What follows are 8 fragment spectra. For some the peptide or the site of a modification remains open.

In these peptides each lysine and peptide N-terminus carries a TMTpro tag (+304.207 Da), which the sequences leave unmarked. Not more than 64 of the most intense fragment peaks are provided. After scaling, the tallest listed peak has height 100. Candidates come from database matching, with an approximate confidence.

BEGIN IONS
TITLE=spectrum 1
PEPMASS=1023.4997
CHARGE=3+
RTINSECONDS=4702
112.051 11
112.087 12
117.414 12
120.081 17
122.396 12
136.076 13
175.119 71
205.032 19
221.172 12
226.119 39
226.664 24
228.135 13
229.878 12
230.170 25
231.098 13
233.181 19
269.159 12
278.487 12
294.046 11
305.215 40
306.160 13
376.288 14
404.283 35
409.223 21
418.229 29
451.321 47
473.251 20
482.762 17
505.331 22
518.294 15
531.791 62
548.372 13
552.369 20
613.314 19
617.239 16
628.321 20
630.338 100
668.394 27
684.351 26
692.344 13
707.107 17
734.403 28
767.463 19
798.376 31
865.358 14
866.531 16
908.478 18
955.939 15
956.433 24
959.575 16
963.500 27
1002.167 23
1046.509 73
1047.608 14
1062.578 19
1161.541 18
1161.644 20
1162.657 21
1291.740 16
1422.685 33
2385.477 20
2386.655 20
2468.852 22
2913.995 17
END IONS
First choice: VTYVVLDEADRMFDM[Oxidation]GFEPQVMR
Confidence: more likely than not
Close rivals: VTYVVLDEADRM[Oxidation]FDMGFEPQVMR - less likely
Measured neutral mass: 3067.477 Da
Marked peaks, assuming the first:
  112.087 R-NH3 immonium
  120.081 F immonium
  136.076 Y immonium
  175.119 y1
  305.215 tag ion
  306.160 y2
  376.288 a1
  404.283 b1
  505.331 b2
  613.314 y5-NH3
  630.338 y5
  668.394 b3
  767.463 b4
  866.531 b5
  1002.167 precursor-CH4SO^3
  1046.509 y9-CH4SO
  1161.541 y10-CH4SO

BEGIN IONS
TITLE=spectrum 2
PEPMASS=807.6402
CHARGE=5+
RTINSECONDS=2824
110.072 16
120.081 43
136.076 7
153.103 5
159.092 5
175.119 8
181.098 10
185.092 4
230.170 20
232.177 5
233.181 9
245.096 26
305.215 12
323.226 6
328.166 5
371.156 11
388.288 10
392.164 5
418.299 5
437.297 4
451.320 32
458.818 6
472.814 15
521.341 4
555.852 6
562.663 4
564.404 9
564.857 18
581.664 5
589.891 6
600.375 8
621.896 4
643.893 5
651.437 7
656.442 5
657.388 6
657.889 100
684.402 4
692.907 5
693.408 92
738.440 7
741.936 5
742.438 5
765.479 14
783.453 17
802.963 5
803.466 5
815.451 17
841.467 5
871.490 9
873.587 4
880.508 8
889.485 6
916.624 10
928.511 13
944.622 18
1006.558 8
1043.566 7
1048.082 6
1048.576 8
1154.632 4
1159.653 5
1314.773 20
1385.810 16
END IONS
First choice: RVIISAPSADAPM[Oxidation]FVM[Oxidation]GVNHEKYDNSLK
Confidence: almost certain
Formula: C160[13C]21H292N40[15N]6O52S2 | Precursor mass error: +1.5 ppm | Intensity explained: 77% | Measured neutral mass: 4033.165 Da
Marked peaks:
  110.072 H immonium
  120.081 F immonium
  136.076 Y immonium
  185.092 int PS
  245.096 int PM[Oxidation]
  305.215 tag ion
  371.156 int PSAD
  392.164 int PM[Oxidation]F
  437.297 b5^2
  451.320 y1
  472.814 b6^2
  521.341 b7^2
  555.852 b8-H2O^2
  564.404 y2
  564.857 b8^2
  600.375 b9^2
  651.437 y3
  656.442 b3-NH3
  657.889 b10^2
  684.402 b11-H2O^2
  693.408 b11^2
  738.440 y7^2
  741.936 b12^2
  742.438 b12^2 isotope
  765.479 y4
  802.963 y8^2
  803.466 y8^2 isotope
  815.451 b13^2
  871.490 y9^2
  873.587 b5
  880.508 y5
  916.624 a6
  928.511 y10^2
  944.622 b6
  1006.558 y12^2
  1043.566 y6
  1314.773 b10
  1385.810 b11

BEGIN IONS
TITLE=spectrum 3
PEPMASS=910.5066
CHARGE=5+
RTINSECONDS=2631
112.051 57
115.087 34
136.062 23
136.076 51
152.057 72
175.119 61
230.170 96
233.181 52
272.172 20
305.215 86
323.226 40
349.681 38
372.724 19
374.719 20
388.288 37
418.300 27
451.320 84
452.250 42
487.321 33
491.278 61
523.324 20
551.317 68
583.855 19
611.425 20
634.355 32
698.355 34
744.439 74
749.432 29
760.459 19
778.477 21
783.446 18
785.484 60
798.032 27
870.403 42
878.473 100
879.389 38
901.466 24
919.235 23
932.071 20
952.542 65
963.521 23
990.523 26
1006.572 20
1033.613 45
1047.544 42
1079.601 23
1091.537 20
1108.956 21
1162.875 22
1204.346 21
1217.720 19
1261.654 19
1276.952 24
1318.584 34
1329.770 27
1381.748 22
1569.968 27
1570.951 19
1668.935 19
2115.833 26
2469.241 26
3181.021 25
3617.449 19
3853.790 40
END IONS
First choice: M[Oxidation]VM[Oxidation]IQDGPQNTGADKPLRITGDPYKVQQAK
Confidence: about even
Measured neutral mass: 4547.497 Da
Marked peaks:
  136.076 Y immonium
  305.215 tag ion
  451.320 y1
  452.250 b1
  487.321 b2-CH4SO
  523.324 a2
  551.317 b2
  634.355 b3-CH4SO
  698.355 b3
  778.477 y4
  785.484 y8^2
  990.523 b6-CH4SO
  1033.613 y20^3
  1047.544 b7-CH4SO
  1569.968 y8

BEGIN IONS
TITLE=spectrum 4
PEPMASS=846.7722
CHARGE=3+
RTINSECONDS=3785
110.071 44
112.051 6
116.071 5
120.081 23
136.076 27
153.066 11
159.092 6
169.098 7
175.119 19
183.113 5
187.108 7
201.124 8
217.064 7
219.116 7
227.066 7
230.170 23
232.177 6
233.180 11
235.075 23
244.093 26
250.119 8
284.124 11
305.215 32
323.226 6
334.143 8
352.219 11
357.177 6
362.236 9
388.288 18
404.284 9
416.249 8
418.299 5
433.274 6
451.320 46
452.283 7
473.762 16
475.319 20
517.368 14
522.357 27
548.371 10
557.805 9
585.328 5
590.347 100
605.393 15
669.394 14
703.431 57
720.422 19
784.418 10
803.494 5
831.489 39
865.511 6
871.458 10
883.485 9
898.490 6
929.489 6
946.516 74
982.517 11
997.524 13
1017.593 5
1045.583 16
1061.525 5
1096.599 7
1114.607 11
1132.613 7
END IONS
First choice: GIDIQDVSM[Oxidation]VVNYDM[Oxidation]AK
Confidence: almost certain
Formula: C97[13C]14H182N22[15N]4O36S2 | Precursor mass error: -2.2 ppm | Intensity explained: 65% | Measured neutral mass: 2537.295 Da
Marked peaks:
  136.076 Y immonium
  169.098 int VS-H2O
  187.108 int VS
  217.064 int SM[Oxidation]-H2O
  235.075 int SM[Oxidation]
  244.093 int QD
  305.215 tag ion
  334.143 int VSM[Oxidation]
  357.177 int DIQ
  362.236 b1
  451.320 y1
  475.319 b2
  522.357 y2
  590.347 b3
  605.393 y3-CH4SO
  669.394 y3
  703.431 b4
  720.422 y4-CH4SO
  784.418 y4
  803.494 a5
  831.489 b5
  883.485 y5-CH4SO
  929.489 b6-NH3
  946.516 b6
  997.524 y6-CH4SO
  1017.593 a7
  1045.583 b7
  1061.525 y6
  1096.599 y7-CH4SO
  1114.607 b8-H2O
  1132.613 b8

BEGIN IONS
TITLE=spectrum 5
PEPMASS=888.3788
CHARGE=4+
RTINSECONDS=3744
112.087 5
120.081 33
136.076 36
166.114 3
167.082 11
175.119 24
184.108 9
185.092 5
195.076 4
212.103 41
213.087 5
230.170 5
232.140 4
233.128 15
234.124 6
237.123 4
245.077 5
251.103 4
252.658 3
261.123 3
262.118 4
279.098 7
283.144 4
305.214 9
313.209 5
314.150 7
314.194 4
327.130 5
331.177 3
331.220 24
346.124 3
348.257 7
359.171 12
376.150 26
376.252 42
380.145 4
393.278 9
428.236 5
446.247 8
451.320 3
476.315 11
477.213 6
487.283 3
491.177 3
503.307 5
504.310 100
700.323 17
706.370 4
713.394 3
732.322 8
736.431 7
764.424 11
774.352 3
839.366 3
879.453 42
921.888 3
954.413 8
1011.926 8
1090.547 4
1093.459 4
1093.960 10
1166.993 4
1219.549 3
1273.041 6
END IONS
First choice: AQPYDPNFYDETYDYGGFTM[Oxidation]M[Oxidation]FDDRR
Confidence: highly likely
Formula: C152[13C]7H217N35[15N]2O52S2 | Precursor mass error: -6.5 ppm | Intensity explained: 77% | Measured neutral mass: 3549.486 Da
Marked peaks:
  112.087 R-NH3 immonium
  120.081 F immonium
  136.076 Y immonium
  166.114 y2^2
  175.119 y1
  184.108 int PN-CO
  185.092 int DP-CO
  212.103 int PN
  213.087 int DP
  233.128 int PY-CO
  234.124 int NF-CO
  245.077 int DE
  251.103 int YD-CO
  261.123 int PY
  262.118 int NF
  279.098 int YD
  305.214 tag ion
  313.209 y2-H2O
  314.194 y2-NH3
  327.130 int DPN
  331.220 y2
  346.124 int DET
  348.257 a1
  359.171 int PNF
  376.150 int PYD
  376.252 b1
  380.145 int TYD
  428.236 y3-H2O
  446.247 y3
  476.315 a2
  487.283 b2-NH3
  504.310 b2
  736.431 a4
  764.424 b4
  879.453 b5
  1090.547 b7

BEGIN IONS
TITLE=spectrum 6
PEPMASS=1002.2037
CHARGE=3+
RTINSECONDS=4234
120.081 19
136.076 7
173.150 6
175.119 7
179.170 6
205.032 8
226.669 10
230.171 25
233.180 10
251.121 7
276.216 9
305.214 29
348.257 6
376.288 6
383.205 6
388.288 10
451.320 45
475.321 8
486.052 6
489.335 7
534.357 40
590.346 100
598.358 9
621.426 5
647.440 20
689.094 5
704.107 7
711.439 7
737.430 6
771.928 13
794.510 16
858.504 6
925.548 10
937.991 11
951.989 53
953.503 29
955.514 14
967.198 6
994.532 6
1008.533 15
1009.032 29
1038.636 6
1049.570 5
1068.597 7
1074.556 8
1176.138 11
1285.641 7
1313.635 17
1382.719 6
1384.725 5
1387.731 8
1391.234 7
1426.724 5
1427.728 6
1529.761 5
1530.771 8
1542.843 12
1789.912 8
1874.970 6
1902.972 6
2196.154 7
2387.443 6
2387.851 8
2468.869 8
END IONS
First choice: GLDPERIIGATDSSGELMFLM[Oxidation]K
Confidence: highly likely
Formula: C119[13C]14H220N28[15N]4O41S2 | Precursor mass error: -0.5 ppm | Intensity explained: 59% | Measured neutral mass: 3003.589 Da
Marked peaks:
  120.081 F immonium
  305.214 tag ion
  383.205 int PER
  451.320 y1
  475.321 b2
  534.357 y2-CH4SO
  590.346 b3
  598.358 y2
  647.440 y3-CH4SO
  711.439 y3
  771.928 b12^2
  794.510 y4-CH4SO
  858.504 y4
  925.548 y5-CH4SO
  951.989 b16^2
  955.514 b6-NH3
  1008.533 b17^2
  1009.032 b17^2 isotope
  1038.636 y6-CH4SO
  1068.597 b7-NH3
  1542.843 b12
  1874.970 a16
  1902.972 b16

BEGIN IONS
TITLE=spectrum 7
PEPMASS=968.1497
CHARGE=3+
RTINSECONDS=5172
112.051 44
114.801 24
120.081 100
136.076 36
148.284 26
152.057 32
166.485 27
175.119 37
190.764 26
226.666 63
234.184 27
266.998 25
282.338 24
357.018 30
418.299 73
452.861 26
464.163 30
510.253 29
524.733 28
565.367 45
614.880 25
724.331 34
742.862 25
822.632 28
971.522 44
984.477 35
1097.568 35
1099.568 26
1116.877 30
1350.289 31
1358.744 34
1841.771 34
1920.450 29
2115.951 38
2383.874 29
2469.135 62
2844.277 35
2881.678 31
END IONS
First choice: LFEYGGFPPESNYLFLGDYVDR
Confidence: highly likely
Formula: C132[13C]7H193N27[15N]2O39 | Precursor mass error: +3.0 ppm | Intensity explained: 32% | Measured neutral mass: 2901.427 Da
Marked peaks:
  120.081 F immonium
  136.076 Y immonium
  175.119 y1
  418.299 b1
  565.367 b2
  724.331 y6
  971.522 b6
  984.477 y8
  1097.568 y9

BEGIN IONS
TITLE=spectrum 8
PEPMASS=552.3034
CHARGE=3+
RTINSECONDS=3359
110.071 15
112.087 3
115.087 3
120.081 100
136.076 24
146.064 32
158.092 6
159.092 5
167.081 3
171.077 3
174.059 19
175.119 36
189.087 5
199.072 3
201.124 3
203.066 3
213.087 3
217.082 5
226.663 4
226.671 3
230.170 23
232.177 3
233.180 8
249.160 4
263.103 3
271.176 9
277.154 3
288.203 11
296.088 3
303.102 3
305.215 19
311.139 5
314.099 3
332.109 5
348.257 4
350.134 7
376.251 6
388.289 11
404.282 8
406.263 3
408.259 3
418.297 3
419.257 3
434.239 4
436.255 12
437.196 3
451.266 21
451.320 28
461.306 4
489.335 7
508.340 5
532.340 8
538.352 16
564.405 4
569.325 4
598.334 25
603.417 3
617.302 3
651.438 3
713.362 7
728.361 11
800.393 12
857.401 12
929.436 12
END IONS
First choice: MYEEFLSK
Confidence: highly likely
Formula: C64[13C]14H121N11[15N]4O21S | Precursor mass error: -3.0 ppm | Intensity explained: 36% | Measured neutral mass: 1653.888 Da
Marked peaks:
  120.081 F immonium
  136.076 Y immonium
  305.215 tag ion
  408.259 a1
  436.255 b1
  451.320 y1
  538.352 y2
  651.438 y3
  728.361 b3
  857.401 b4

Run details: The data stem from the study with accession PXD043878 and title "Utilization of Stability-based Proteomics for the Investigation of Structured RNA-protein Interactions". In terms of species, the sample is from Homo sapiens. The sample: strain: LNCaP; material: nuclear lysate. Proteins were cut into peptides with trypsin. Fragmentation was carried out by HCD, with Orbitrap Exploris 480 as the instrument.